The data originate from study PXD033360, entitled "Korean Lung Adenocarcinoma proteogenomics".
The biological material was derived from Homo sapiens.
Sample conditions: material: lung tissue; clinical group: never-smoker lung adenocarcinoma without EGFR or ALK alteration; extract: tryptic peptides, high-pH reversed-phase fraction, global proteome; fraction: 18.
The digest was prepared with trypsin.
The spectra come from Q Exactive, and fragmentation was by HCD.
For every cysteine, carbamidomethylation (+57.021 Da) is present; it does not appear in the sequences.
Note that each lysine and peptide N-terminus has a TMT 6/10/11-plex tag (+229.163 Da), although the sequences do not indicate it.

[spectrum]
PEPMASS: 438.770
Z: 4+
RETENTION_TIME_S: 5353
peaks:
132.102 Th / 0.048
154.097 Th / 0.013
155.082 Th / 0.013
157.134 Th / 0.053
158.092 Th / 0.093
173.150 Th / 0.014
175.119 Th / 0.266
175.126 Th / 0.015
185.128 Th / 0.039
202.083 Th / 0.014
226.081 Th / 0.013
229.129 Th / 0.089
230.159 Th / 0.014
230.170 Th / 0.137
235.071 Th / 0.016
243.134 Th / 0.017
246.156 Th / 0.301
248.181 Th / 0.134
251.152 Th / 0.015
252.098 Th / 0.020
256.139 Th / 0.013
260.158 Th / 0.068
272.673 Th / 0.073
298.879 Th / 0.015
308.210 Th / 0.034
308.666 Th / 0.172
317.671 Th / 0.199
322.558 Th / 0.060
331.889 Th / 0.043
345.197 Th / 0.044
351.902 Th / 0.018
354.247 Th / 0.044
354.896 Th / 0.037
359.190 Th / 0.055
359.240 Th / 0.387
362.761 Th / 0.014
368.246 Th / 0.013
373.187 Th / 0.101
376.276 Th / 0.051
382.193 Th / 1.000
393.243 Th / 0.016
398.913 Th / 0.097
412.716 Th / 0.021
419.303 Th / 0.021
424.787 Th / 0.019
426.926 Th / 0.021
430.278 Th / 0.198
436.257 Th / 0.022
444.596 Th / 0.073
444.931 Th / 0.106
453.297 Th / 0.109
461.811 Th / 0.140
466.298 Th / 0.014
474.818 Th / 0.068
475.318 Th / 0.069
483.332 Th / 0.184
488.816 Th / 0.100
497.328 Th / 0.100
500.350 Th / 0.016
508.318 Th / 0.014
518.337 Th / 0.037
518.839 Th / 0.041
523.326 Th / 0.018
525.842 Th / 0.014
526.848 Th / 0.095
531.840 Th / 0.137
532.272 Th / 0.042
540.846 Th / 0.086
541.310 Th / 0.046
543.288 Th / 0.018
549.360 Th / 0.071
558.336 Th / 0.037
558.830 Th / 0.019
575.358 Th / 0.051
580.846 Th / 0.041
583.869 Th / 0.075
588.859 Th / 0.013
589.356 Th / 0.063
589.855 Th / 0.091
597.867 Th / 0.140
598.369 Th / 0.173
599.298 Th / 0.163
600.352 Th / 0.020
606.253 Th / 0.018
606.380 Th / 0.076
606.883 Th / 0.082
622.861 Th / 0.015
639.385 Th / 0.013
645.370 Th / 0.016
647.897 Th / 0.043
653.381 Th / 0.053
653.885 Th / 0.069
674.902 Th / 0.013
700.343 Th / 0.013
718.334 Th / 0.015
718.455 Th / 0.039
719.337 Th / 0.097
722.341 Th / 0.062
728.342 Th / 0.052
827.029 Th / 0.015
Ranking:
1) RRPLLGASNQALAR (99%)
Matched intensity: 41%; Bonds covered: 8 of 13; Organism: Homo sapiens; Observed mass: 1751.051 Da; Order taken from the database: R1-G6
Explained peaks: 158.092 y1-NH3+, 175.119 y1+, 229.129 y2-NH3+, 230.170 cleaved tag, 246.156 y2+, 308.210 b6+++, 331.889 b7+++, 359.240 y3+, 368.246 b4-NH3++, 398.913 b9+++, 424.787 b5-NH3++, 430.278 y4+, 453.297 b6-NH3++, 461.811 b6++, 488.816 b7-NH3++, 497.328 b7++, 531.840 b8-H2O++, 540.846 b8++, 541.310 y5-NH3+, 558.336 y5+, 588.859 b9-H2O++, 589.356 b9-NH3++, 589.855 b9-NH3++ M+1, 597.867 b9++, 598.369 b9++ M+1, 653.381 b10-NH3++, 653.885 b10-NH3++ M+1